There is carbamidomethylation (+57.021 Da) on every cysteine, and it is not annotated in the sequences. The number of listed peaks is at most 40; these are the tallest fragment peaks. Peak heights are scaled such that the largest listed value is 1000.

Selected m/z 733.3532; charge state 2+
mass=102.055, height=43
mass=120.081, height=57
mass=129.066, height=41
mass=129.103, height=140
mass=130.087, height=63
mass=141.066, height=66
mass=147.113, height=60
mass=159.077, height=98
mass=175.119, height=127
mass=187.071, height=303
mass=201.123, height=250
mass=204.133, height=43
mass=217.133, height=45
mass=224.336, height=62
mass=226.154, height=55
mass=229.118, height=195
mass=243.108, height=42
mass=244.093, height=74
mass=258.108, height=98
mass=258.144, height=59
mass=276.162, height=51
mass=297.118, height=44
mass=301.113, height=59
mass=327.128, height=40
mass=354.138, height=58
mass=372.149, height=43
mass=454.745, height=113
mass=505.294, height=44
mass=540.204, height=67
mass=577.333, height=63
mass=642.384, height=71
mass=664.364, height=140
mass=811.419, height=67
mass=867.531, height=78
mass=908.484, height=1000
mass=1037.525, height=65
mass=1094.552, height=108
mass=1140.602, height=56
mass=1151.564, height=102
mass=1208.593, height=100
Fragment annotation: 102.055 is imm(E); 120.081 is imm(F); 129.066 is int(AG); 159.077 is a(2); 175.119 is y(1); 187.071 is b(2); 243.108 is int(AGGG); 244.093 is int(GGE); 258.108 is b(3); 276.162 is y(2); 297.118 is b(4)-H2O; 301.113 is int(GGGE); 354.138 is b(5)-H2O; 372.149 is b(5); 454.745 is y(8)^2; 540.204 is b(7)-H2O; 577.333 is y(5); 664.364 is y(6); 811.419 is y(7); 908.484 is y(8); 1037.525 is y(9); 1094.552 is y(10); 1151.564 is y(11); 1208.593 is y(12)
Sequences that fit:
1. GEAGGGEPFSSTLTR | 99%
Elemental formula: C61H96N18O24 | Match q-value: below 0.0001 | Source protein: Riboflavin biosynthesis protein (OGH68_26995, A0ABY6ICL0) | Location: 159-173 | Organism: Streptomyces peucetius | Measured neutral mass: 1464.692 Da | Order taken from the database: G1-E2, S11-L13

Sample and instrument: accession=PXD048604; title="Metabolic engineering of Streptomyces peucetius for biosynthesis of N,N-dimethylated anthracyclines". The sample was prepared from Streptomyces peucetius subsp. caesius. Enzyme: trypsin. For these measurements the instrument was Q Exactive HF and fragmentation was done by HCD.